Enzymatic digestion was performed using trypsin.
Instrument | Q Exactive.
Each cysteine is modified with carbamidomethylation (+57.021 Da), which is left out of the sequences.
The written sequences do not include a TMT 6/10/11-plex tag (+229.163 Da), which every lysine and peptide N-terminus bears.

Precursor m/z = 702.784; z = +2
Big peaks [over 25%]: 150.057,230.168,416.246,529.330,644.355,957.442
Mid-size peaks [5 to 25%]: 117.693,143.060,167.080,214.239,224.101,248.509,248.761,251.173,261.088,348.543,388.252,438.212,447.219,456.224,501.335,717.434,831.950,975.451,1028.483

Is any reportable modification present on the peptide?
Yes, it bears phosphorylation on S5.

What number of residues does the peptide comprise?
9 residues.

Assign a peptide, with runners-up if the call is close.
* WLDES[+79.9663]DAEM: 99%

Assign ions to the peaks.
150.057 -> y1, 230.168 -> cleaved tag, 261.088 -> y2-H2O, 388.252 -> a1, 416.246 -> b1, 501.335 -> a2, 529.330 -> b2, 644.355 -> b3, 957.442 -> b6-H3PO4, 1028.483 -> b7-H3PO4

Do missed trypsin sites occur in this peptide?
Zero missed sites.